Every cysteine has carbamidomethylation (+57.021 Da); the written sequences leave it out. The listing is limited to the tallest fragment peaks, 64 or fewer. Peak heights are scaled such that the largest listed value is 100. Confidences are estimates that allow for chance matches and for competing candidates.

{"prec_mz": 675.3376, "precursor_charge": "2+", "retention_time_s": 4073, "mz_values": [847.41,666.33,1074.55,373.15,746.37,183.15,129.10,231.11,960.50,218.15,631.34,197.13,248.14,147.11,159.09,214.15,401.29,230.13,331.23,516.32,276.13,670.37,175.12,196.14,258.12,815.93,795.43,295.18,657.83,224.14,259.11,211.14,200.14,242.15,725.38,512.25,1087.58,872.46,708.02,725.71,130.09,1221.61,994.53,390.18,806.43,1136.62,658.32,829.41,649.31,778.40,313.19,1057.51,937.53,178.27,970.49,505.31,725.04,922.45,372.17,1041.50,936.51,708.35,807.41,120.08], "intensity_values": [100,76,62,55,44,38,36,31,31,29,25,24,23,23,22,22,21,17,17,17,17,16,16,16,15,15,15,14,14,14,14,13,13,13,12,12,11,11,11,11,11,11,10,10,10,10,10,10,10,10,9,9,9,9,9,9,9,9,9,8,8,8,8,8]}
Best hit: QFNLTDDDLLR
Conf.: firm
Theoretical neutral mass: 1348.6623 Da
Bond coverage: 9 of 10
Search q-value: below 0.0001
Order not fixed by the main ion series: none
Annotated peaks: y1 at 175.12, y3 at 401.29, y4 at 516.32, y5 at 631.34, y6 at 746.37, y7 at 847.41, y8 at 960.50, y9 at 1074.55, y10 at 1221.61, b2 at 276.13, b3 at 390.18, y7-H2O at 829.41, y9-NH3 at 1057.51, b2-H2O at 258.12, b2-NH3 at 259.11, b3-H2O at 372.17, b3-NH3 at 373.15, a2 at 248.14, precursor-H2O^2+ at 666.33, immonium F at 120.08

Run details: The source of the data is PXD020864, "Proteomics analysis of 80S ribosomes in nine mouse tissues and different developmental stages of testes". The sample comes from Mus musculus. Proteolysis: trypsin. How were the spectra acquired? On Orbitrap Fusion Lumos, using HCD.